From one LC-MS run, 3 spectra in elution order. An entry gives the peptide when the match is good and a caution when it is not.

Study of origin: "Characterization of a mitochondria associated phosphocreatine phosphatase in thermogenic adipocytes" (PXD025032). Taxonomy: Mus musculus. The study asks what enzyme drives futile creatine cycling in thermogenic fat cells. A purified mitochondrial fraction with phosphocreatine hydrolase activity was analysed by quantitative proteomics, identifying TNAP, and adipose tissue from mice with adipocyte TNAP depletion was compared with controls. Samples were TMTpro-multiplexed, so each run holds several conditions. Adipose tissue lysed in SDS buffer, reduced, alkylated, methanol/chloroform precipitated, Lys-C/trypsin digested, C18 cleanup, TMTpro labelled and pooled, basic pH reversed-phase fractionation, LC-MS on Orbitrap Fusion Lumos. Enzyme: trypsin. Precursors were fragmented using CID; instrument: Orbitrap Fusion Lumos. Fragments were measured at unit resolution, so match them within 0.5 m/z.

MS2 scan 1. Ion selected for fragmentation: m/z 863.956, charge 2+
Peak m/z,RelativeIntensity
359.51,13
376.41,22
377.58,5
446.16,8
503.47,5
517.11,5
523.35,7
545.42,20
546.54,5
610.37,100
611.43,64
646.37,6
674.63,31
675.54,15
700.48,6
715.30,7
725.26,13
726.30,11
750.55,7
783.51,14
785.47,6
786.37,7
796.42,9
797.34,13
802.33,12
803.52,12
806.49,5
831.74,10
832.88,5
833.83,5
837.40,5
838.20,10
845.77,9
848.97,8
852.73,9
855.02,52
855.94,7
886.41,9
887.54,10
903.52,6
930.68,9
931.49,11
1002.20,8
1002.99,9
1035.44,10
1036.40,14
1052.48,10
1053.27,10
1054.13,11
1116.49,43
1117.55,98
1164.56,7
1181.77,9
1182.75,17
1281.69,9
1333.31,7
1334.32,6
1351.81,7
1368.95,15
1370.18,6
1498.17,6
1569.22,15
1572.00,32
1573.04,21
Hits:
  [+229.1629]-ESVEQQ[+0.9840]ADSFK[+229.1629] (prob. 0.45)
  [+229.1629]-ESVEQ[+0.9840]QADSFK[+229.1629] (prob. 0.35)
Too few site-determining ions to place the modification firmly.
Annotation, taking the likeliest candidate: [(376.41, "y1"), (523.35, "y2"), (610.37, "y3"), (725.26, "y4"), (796.42, "y5"), (1182.75, "y8"), (1281.69, "y9"), (1368.95, "y10"), (359.51, "b1"), (446.16, "b2"), (545.42, "b3"), (674.63, "b4"), (802.33, "b5"), (931.49, "b6"), (1117.55, "b8"), (1164.56, "y8-H2O"), (785.47, "b5-NH3"), (646.37, "a4"), (903.52, "a6"), (855.02, "parent-H2O²⁺"), (377.58, "y1 M+1"), (546.54, "b3 M+1"), (675.54, "b4 M+1")]

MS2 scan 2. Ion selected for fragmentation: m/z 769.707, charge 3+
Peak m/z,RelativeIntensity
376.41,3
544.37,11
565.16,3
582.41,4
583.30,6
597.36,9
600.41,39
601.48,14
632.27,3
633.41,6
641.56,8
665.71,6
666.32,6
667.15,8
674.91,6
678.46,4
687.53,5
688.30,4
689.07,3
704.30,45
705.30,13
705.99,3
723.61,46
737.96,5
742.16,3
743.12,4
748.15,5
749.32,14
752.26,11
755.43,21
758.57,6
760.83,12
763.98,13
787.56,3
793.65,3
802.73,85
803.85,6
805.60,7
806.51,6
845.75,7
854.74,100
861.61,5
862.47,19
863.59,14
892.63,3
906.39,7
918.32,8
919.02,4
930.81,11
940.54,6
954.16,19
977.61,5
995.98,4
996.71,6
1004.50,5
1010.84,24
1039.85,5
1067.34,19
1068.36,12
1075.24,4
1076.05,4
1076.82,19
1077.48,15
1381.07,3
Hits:
  [+229.1629]-STNGDTFLGGEDFDQALLR with a sodium ion in place of a proton (+21.982 Da); the site is not settled (prob. 0.40)
Annotation: [(600.41, "y5"), (862.47, "y7"), (977.61, "y8"), (678.46, "y12²⁺"), (752.26, "y13²⁺"), (802.73, "y14²⁺"), (995.98, "y18²⁺"), (704.30, "b5"), (723.61, "b12²⁺"), (854.74, "b14²⁺"), (954.16, "b16²⁺"), (1010.84, "b17²⁺"), (1067.34, "b18²⁺"), (582.41, "y5-H2O"), (763.98, "parent-H2O³⁺"), (601.48, "y5 M+1"), (705.30, "b5 M+1"), (863.59, "y7 M+1")]

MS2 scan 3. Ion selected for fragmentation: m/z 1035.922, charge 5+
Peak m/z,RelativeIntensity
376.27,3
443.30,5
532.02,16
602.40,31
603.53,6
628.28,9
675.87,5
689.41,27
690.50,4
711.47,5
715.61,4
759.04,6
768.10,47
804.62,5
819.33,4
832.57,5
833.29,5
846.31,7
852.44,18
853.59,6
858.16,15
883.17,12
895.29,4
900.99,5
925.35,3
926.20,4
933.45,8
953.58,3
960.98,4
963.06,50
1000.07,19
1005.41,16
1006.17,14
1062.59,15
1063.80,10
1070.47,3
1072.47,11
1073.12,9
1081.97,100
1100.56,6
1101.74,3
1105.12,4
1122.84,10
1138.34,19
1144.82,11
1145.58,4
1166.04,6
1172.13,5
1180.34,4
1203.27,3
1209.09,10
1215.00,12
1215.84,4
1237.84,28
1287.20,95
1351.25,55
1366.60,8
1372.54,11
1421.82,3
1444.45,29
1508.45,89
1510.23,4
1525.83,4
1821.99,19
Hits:
  [+229.1629]-YCGQLQM[+15.9949]IQEQISNLEAQITDVRQEIECQN[+0.9840]QEYSLLLSIK[+229.1629] via the M+1 peak (prob. 0.10)
  [+229.1629]-YCGQLQM[+15.9949]IQEQISNLEAQITDVRQEIECQNQEYSLLLSIK[+229.1629] via the M+2 peak (prob. 0.10)
  [+229.1629]-YCGQLQ[+0.9840]M[+15.9949]IQEQISNLEAQITDVRQEIECQNQEYSLLLSIK[+229.1629] via the M+1 peak (prob. 0.05)
  [+229.1629]-YCGQLQM[+15.9949]IQEQISN[+0.9840]LEAQITDVRQEIECQNQEYSLLLSIK[+229.1629] via the M+1 peak (prob. 0.05)
The extra dalton could be deamidation or an isotope peak.
Annotation, taking the likeliest candidate: [(376.27, "y1"), (689.41, "y4"), (1070.47, "y16²⁺"), (1062.59, "b16²⁺"), (1421.82, "b10-H2O"), (690.50, "y4 M+1")]